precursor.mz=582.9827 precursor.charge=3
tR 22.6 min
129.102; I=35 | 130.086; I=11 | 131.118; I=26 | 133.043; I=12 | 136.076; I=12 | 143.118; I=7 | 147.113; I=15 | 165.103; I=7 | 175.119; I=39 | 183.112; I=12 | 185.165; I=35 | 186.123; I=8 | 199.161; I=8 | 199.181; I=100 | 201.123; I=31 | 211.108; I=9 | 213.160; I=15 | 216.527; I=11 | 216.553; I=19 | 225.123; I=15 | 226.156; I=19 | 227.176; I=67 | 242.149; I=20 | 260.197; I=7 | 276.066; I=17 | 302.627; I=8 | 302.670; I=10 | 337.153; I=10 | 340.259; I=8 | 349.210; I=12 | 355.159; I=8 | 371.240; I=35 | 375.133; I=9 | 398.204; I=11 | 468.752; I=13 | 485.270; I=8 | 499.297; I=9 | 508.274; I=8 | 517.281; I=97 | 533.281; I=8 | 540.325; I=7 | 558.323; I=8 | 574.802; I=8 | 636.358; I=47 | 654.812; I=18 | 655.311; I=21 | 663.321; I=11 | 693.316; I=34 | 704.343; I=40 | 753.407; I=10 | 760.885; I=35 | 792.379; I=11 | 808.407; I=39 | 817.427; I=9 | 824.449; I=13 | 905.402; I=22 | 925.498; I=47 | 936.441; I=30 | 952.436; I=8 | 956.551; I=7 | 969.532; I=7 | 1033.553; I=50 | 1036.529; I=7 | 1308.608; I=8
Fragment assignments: [(175.12, "y1 +R"), (371.24, "y3 +PV"), (186.12, "y3++"), (499.30, "y4 +Q"), (636.36, "y5 +H"), (808.41, "y7 +GD"), (468.75, "y8++ +K"), (1033.55, "y9 +P"), (517.28, "y9++"), (1308.61, "y11 +C(cam)D"), (654.81, "y11++"), (704.34, "y12++ +V"), (760.89, "y13++ +I"), (817.43, "y14++ +L"), (227.18, "b2 +LL"), (340.26, "b3 +I"), (508.27, "y9-H2O++"), (199.18, "a2"), (185.17, "internal-IV-CO"), (213.16, "internal-IV"), (226.16, "internal-PK"), (276.07, "internal-C(cam)D"), (375.13, "internal-VC(cam)D"), (398.20, "internal-DPKG"), (663.32, "internal-PKGDHQ"), (133.04, "Imm-C(cam)"), (655.31, "y11++ M+1")]
Candidate sequences:
1. LLIVC(cam)DPKGDHQPVR (very high)
Elemental formula: C76H127N23O22S; Theoretical neutral mass: 1745.9247 Da; Mass error: +0.9 ppm; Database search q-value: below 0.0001; From protein: Small ribosomal subunit protein uS2 (EmuJ_000720100, A0A068Y4E0); Residues: 121-135; Species: Echinococcus multilocularis; Order taken from the database: C5-D6, G9-D10, P13-V14

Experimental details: In terms of species, the sample is from Echinococcus multilocularis. Sample details: material: metacestode vesicle tissue; method: nanoLC C18, Q Exactive, data-dependent label-free. Digested with trypsin. Fragmentation technique: HCD.